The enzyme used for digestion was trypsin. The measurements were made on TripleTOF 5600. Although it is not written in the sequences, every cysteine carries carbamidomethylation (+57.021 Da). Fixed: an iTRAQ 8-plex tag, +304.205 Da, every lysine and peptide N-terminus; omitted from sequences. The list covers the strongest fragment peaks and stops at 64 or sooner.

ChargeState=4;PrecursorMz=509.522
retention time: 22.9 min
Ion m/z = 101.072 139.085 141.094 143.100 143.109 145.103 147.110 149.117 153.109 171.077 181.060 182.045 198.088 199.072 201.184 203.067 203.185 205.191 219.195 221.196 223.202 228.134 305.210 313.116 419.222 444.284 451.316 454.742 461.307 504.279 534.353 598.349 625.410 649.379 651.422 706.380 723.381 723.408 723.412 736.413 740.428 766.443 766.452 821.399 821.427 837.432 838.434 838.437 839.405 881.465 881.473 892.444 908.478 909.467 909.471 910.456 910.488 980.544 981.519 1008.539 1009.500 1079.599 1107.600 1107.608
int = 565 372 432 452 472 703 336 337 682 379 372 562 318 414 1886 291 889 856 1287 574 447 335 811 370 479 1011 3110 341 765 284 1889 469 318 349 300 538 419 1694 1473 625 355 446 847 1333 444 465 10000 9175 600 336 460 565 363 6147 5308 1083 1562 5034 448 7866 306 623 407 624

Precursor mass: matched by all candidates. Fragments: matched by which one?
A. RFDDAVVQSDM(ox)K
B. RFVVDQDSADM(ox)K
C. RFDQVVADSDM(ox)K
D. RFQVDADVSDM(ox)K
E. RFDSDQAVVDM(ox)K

Which one? A, RFDDAVVQSDM(ox)K. Matching b and y ions: 8 for A, 3 for B, 4 for C, 3 for D and 4 for E.

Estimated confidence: firm
Labelled peaks:
101.07  imm. Q
305.21  tag ion
451.32  y1
461.31  b1
534.35  y2-64
598.35  y2
649.38  y3-64
706.38  b3-17
723.41  b3
736.41  y4-64
821.40  b4-17
838.44  b4
881.47  a5
892.44  b5-17
909.47  b5
910.46  y5-18
980.54  a6
1008.54  b6
1107.61  b7